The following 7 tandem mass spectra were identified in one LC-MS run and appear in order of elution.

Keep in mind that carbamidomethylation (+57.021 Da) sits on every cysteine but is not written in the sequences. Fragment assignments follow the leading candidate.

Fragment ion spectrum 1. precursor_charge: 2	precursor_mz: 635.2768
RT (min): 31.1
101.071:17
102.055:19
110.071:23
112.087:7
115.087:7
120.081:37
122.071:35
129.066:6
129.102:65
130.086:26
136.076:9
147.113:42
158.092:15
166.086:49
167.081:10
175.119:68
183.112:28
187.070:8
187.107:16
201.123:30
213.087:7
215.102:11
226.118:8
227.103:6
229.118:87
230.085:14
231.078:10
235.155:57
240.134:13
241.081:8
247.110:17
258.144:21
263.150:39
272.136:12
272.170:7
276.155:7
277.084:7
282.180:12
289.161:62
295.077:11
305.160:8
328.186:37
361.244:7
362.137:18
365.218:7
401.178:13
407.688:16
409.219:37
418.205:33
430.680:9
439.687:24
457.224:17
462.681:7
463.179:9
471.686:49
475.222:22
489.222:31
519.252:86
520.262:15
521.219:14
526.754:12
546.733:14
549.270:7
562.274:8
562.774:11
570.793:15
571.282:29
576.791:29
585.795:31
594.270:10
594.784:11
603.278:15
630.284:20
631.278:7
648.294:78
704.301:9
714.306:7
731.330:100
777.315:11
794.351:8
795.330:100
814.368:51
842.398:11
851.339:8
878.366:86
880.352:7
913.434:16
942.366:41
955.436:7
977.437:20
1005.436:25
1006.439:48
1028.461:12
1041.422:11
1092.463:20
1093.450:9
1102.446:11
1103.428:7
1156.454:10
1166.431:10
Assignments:
E immonium 102.055
R-NH3 immonium 112.087
y1-NH3 158.092
y1 175.119
a2 201.123
b2 229.118
y2-NH3 272.136
y2 289.161
b3 328.186
int. DVM[Oxidation] 362.137
y3-NH3 401.178
y3 418.205
y7-CH4SO(2+) 439.687
y7-H2O(2+) 462.681
y7-H2O(2+)+i 463.179
y7(2+) 471.686
b4 475.222
y8-CH4SO(2+) 489.222
y4 519.252
y8(2+) 521.219
parent-CH4SO(2+) 603.278
y5-H2O 630.284
y5 648.294
y6-CH4SO 731.330
y6-H2O 777.315
y6 795.330
y7-CH4SO 878.366
y7 942.366
y8-CH4SO 977.437
y9-CH4SO 1092.463
y9 1156.454
Likeliest peptide: LDVM[Oxidation]M[Oxidation]ETENR, probability 0.99
Matched intensity: 49%

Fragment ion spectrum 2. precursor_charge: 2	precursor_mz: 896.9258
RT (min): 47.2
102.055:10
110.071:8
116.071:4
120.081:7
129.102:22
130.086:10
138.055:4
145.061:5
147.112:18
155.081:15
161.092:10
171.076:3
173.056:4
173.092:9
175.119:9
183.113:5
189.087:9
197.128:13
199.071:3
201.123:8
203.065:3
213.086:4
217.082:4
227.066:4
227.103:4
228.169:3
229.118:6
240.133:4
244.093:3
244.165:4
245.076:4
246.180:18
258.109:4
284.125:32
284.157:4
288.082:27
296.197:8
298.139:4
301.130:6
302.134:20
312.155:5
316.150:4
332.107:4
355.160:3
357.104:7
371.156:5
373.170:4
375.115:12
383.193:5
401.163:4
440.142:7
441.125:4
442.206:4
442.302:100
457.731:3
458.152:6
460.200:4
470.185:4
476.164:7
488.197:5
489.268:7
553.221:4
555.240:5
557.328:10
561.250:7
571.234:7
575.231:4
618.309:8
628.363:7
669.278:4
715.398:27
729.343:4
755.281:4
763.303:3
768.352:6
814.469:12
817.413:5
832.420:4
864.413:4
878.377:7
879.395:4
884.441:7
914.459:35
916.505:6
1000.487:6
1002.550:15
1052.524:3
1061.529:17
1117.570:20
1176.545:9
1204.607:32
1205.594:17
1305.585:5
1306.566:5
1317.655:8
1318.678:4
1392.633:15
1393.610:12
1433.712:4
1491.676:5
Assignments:
E immonium 102.055
F immonium 120.081
y1-H2O 129.102
y1-NH3 130.086
y1 147.112
b2-H2O 155.081
b2 173.092
y2-H2O 228.169
y2 246.180
b3-H2O 284.125
int. EVS-H2O 298.139
b3 302.134
int. EVS 316.150
int. SED 332.107
b4-H2O 383.193
y8(2+) 457.731
y4 489.268
int. PAQEE 555.240
y5 618.309
int. PAQEEN 669.278
y6-NH3 729.343
y7 817.413
y8 914.459
y9 1061.529
y10 1176.545
y11 1305.585
y12 1392.633
y13 1491.676
Likeliest peptide: ATEVSEDFPAQEENVK, probability 0.90
Matched intensity: 33%

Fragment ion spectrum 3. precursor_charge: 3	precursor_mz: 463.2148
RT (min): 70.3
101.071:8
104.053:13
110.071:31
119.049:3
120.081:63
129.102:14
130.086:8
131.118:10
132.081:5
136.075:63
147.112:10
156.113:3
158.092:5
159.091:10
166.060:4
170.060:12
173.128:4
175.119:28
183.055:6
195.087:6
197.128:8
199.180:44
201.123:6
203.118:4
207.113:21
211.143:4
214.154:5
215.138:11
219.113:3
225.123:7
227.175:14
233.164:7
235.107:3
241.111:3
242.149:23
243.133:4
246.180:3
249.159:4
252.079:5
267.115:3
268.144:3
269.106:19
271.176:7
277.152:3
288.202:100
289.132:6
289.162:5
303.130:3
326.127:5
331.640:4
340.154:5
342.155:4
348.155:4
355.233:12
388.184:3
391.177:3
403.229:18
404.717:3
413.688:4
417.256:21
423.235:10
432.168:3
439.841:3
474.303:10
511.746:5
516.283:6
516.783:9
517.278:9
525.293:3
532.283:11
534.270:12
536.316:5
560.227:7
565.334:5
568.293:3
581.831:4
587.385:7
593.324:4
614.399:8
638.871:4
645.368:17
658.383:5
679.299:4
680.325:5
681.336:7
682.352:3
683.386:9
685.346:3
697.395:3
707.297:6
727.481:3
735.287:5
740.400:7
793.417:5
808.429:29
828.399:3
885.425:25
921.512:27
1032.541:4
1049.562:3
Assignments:
M immonium 104.053
H immonium 110.071
F immonium 120.081
Y immonium 136.075
y1-NH3 158.092
y1 175.119
int. HG 195.087
a2 207.113
b2 235.107
int. MH-CO 241.111
int. MH 269.106
y2-NH3 271.176
y2 288.202
int. MHG 326.127
int. HGF 342.155
y3 403.229
int. YMH 432.168
y8(2+) 511.746
y4 534.270
b5 560.227
a6 679.299
y5 681.336
b6 707.297
y6 828.399
y7 885.425
Likeliest peptide: AYMHGFFMDIR, probability 0.99
Matched intensity: 45%

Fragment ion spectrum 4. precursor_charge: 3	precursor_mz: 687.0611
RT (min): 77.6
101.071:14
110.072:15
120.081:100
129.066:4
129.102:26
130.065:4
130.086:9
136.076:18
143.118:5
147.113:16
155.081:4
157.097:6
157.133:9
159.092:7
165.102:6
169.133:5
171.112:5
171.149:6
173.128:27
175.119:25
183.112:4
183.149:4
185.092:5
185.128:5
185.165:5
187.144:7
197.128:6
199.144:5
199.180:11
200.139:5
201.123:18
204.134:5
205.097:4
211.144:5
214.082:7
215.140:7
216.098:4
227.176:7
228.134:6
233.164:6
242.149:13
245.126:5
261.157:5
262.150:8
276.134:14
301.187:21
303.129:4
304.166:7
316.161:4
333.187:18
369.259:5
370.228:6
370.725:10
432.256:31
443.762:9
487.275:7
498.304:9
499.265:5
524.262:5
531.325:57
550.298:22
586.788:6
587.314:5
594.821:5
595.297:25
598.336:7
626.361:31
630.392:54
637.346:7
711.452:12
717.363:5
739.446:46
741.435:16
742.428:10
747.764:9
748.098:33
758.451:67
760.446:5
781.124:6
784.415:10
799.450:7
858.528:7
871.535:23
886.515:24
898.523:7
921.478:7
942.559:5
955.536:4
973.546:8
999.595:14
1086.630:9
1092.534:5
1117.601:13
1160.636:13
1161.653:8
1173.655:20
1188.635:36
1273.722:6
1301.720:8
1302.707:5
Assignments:
Q immonium 101.071
F immonium 120.081
int. GA 129.066
int. VA-CO 143.118
int. AI-CO 157.133
int. VA 171.112
int. VV-CO 171.149
y1 175.119
int. AI 185.128
int. VV 199.144
int. QV-CO 200.139
int. SGA 216.098
int. QV 228.134
int. LF-CO 233.164
int. QL 242.149
y2-NH3 245.126
int. LF 261.157
y2 262.150
int. SSGA 303.129
y3-NH3 316.161
y3 333.187
b3 369.259
b6(2+) 370.228
y7-H2O(2+) 370.725
y4 432.256
b7(2+) 443.762
b8(2+) 487.275
b4 498.304
y5 531.325
b10-H2O(2+) 550.298
b11(2+) 594.821
b5 626.361
y6 630.392
a6 711.452
b6 739.446
y7 758.451
y8 871.535
b7 886.515
b8-H2O 955.536
b8 973.546
y10 999.595
y11 1086.630
b10 1117.601
a11 1160.636
y12 1173.655
b11 1188.635
a12 1273.722
b12 1301.720
y13-H2O 1302.707
Likeliest peptide: RLVEQLFSSGAIQVVVASR, probability 0.99
Matched intensity: 63%

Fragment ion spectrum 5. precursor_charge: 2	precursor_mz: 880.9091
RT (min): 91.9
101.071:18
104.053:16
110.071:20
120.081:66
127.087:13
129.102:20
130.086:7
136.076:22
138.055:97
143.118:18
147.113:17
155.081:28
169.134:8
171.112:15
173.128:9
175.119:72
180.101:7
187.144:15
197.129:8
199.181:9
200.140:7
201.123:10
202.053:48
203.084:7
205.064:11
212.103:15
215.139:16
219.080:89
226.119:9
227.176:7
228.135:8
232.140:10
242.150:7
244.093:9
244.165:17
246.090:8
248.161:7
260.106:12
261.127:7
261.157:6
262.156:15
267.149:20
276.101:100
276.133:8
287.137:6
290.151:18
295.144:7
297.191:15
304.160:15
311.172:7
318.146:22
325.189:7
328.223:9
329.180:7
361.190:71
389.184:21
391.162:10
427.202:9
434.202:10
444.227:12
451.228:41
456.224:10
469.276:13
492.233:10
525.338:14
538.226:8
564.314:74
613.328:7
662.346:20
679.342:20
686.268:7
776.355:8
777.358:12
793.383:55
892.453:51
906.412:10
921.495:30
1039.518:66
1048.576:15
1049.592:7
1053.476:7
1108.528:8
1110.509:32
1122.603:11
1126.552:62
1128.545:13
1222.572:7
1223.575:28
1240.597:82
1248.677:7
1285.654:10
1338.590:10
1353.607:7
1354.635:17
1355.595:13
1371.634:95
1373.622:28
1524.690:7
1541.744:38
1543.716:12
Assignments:
Q immonium 101.071
M immonium 104.053
F immonium 120.081
y1 175.119
a2 267.149
b2 295.144
b4 538.226
y5 662.346
y6 777.358
y7 906.412
y8 1053.476
y9 1110.509
y10 1223.575
y11 1338.590
Likeliest peptide: FFQDIGFEDGWLMR, probability 0.90
Matched intensity: 15%

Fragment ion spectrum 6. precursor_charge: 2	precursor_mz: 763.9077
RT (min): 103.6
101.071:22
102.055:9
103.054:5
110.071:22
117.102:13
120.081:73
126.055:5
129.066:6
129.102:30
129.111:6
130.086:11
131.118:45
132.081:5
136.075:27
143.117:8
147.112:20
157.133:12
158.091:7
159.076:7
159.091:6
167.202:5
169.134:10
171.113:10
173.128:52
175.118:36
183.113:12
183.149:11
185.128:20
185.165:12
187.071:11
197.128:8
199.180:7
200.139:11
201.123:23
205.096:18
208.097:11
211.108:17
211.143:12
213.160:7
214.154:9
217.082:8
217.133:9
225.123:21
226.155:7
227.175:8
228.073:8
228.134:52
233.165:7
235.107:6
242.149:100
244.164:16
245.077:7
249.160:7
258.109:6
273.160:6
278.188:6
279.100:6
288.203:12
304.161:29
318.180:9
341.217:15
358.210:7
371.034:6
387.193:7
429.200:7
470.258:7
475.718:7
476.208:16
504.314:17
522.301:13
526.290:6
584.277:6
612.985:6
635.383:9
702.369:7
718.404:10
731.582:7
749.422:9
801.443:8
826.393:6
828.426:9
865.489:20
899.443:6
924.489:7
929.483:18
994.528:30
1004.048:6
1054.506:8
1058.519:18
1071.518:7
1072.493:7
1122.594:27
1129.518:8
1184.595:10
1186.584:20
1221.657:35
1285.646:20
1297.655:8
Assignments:
Q immonium 101.071
E immonium 102.055
F immonium 120.081
y1-NH3 158.091
y1 175.118
a2 214.154
b2-NH3 225.123
b2 242.149
y2 288.203
b3 341.217
y4 522.301
y5 635.383
b7-CH4SO 828.426
y7-CH4SO 865.489
y7 929.483
y8-CH4SO 994.528
y8 1058.519
y9-CH4SO 1122.594
y9 1186.584
y10-CH4SO 1221.657
y10 1285.646
Likeliest peptide: LQVQEFM[Oxidation]LSFLR, probability 0.99
Matched intensity: 37%

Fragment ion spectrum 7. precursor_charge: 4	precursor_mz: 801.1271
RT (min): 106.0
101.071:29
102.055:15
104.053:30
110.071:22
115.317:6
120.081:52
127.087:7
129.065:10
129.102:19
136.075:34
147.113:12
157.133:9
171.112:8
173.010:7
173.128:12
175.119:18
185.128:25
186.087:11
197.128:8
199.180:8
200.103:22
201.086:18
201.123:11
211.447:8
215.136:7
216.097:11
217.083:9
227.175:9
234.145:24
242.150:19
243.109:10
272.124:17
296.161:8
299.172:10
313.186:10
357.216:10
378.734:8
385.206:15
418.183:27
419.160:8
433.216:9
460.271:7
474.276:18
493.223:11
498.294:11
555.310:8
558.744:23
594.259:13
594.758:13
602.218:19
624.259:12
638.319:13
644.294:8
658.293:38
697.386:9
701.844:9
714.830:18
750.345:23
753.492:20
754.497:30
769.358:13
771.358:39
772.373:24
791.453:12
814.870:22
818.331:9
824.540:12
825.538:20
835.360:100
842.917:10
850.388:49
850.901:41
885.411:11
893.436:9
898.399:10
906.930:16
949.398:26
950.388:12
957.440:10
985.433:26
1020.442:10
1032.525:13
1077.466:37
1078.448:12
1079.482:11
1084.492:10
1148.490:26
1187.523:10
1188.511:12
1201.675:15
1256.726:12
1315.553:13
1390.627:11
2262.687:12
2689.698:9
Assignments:
Q immonium 101.071
E immonium 102.055
M immonium 104.053
H immonium 110.071
y1-H2O 129.102
y1 147.113
int. AGA 200.103
y2 234.145
int. GAN 243.109
int. AEA 272.124
int. AQI 313.186
int. IAEA 385.206
y7(2+) 418.183
int. SEMA 419.160
b9(2+) 493.223
b10(2+) 558.744
b11(2+) 594.259
b11(2+)+i 594.758
int. PNM[Oxidation]QD 602.218
y5 624.259
b6 638.319
b12(2+) 658.293
b13(2+) 714.830
b14(2+) 750.345
b7 769.358
y7-CH4SO 771.358
b15(2+) 814.870
y7-NH3 818.331
y7 835.360
y16-H2O(2+) 842.917
b16(2+) 850.388
b17-NH3(2+) 898.399
b17(2+) 906.930
y8 949.398
a9 957.440
b9 985.433
y9 1020.442
y10 1077.466
y11-CH4SO 1084.492
y11 1148.490
b11 1187.523
b12 1315.553
Likeliest peptide: KHSADVMSEMAQIAEALLQAGANPNM[Oxidation]QDSK, probability 0.99
Matched intensity: 55%

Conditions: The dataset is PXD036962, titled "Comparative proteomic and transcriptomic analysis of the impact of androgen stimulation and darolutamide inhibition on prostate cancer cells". In terms of species, the sample is from Homo sapiens. Recorded for this sample: strain: VCaP; material: prostate cancer cell line. Protease used: trypsin. Instrument and fragmentation method: Q Exactive Plus, HCD.